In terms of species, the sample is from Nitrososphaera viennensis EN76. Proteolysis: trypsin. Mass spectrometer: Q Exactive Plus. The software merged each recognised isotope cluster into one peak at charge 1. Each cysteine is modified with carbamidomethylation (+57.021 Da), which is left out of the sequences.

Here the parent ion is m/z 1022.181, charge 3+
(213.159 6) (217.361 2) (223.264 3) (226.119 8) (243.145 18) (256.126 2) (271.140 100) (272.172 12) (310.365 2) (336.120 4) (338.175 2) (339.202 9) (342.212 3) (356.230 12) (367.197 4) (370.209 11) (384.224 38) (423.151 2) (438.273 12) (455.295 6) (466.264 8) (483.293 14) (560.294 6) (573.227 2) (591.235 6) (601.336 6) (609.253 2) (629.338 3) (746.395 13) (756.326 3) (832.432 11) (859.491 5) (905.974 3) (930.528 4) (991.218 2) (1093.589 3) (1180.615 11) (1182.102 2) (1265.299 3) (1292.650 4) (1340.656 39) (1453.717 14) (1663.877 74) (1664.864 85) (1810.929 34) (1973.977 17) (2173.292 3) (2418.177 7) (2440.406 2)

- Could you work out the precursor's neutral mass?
  3063.521 Da, where the mass equals 3 times (m/z − 1.00728).

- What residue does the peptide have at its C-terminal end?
  R = arginine.

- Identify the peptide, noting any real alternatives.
  GNVIVYGDSSVYFPLLCSYALSVCKPR - 99%

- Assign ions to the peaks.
  - 213.159: internal-VI
- 243.145: a_3
- 271.140: b_3
- 272.172: y_2
- 336.120: internal-YGD
- 356.230: a_4
- 367.197: b_4-NH3
- 384.224: b_4
- 423.151: internal-YGDS
- 455.295: a_5
- 466.264: b_5-NH3
- 483.293: b_5
- 560.294: y_4
- 629.338: b_6-NH3
- 746.395: y_6
- 832.432: y_14++
- 859.491: y_7
- 905.974: y_15++
- 930.528: y_8
- 1093.589: y_9
- 1180.615: y_10
- 1340.656: y_11
- 1453.717: y_12
- 1663.877: y_14
- 1810.929: y_15
- 1973.977: y_16

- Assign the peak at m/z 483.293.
  mz=483.293; ion=b_5; description=the first 5 residues (GNVIV), charge 1+

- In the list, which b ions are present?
  b3, b4 and b5.

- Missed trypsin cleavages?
  Missed sites: 0.

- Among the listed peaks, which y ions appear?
  y2, y4, y6, y7, y8, y9, y10, y11, y12, y14, y15 and y16.